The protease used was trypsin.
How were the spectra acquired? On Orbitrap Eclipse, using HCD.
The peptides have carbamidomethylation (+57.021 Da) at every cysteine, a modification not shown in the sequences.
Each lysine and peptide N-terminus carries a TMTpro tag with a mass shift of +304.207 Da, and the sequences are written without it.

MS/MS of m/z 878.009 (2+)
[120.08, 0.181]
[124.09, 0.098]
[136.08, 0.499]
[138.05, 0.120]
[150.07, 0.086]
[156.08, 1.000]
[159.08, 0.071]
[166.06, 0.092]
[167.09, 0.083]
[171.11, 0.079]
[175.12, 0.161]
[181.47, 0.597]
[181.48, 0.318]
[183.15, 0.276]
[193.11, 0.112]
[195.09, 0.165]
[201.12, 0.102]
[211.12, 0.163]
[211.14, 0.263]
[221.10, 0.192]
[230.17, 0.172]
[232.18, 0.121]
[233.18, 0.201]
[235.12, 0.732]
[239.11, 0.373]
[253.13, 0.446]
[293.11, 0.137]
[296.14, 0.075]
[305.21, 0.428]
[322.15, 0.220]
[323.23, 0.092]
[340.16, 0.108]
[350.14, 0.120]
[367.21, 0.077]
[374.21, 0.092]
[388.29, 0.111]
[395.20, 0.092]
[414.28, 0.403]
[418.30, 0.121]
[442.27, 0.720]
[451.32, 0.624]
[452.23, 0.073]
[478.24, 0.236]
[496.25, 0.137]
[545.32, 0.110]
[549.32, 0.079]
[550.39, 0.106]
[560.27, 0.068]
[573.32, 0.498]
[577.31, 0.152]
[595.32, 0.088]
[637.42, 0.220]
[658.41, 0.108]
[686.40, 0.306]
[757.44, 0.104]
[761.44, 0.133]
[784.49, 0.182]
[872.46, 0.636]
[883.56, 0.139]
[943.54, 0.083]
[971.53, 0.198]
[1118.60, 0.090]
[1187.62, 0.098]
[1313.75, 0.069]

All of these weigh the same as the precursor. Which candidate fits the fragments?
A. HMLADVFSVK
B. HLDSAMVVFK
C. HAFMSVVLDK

A, that is, HMLADVFSVK.

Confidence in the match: near certain
Assignments: 451.32 y1 +K, 550.39 y2 +V, 637.42 y3 +S, 784.49 y4 +F, 883.56 y5 +V, 1313.75 y9, 442.27 b1 +H, 573.32 b2 +M, 686.40 b3 +L, 757.44 b4 +A, 872.46 b5 +D, 971.53 b6 +V, 1118.60 b7 +F, 1187.62 b8-H2O, 414.28 a1, 545.32 a2, 658.41 a3, 943.54 a6, 120.08 imm F, 305.21 tag ion